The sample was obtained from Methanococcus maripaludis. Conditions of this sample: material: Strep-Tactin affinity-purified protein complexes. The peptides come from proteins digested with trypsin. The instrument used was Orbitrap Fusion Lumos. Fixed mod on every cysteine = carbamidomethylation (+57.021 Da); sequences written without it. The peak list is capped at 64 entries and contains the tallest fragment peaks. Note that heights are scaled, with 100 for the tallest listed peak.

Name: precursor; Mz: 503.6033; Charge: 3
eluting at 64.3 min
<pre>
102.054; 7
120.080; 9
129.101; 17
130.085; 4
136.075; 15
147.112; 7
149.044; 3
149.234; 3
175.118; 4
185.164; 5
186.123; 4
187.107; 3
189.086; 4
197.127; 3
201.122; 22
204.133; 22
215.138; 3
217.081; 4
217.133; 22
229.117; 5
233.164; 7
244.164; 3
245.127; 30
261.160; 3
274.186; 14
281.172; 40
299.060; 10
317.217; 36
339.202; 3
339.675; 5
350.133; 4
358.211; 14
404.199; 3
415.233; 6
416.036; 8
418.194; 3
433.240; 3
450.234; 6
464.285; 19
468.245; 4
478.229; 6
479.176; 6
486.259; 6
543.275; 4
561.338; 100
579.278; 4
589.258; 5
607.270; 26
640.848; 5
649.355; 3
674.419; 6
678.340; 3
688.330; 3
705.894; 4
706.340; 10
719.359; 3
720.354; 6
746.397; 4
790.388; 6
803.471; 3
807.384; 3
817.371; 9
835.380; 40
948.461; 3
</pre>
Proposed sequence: DLKEGYEIPFLGK (secure)
Mods: none
Calculated monoisotopic mass: 1507.7922 Da
Mass error: -2.8 ppm
Matched intensity: 78%
Bonds covered: 10 of 12
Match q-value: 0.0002
Stretches of unproven order: D1-L2, K3-E4
Fragment annotation: y1 at 147.112, y2 at 204.133, y3 at 317.217, y4 at 464.285, y5 at 561.338, y5²⁺ at 281.172, y6 at 674.419, y7 at 803.471, y11²⁺ at 640.848, b2 at 229.117, b4 at 486.259, b5 at 543.275, b6 at 706.340, b7 at 835.380, b7²⁺ at 418.194, b8 at 948.461, y1-H2O at 129.101, y1-NH3 at 130.085, y2-H2O at 186.123, y2-NH3 at 187.107, b3-H2O at 339.202, b4-H2O at 468.245, b6-H2O at 688.330, b7-H2O at 817.371, a2 at 201.122, a6 at 678.340, a7 at 807.384, PF-CO internal at 217.133, FL-CO internal at 233.164, PF internal at 245.127, FL internal at 261.160, EGY internal at 350.133, IPF internal at 358.211, PFLG internal at 415.233, KEGY internal at 478.229, EGYE internal at 479.176, immonium E at 102.054, immonium F at 120.080, immonium Y at 136.075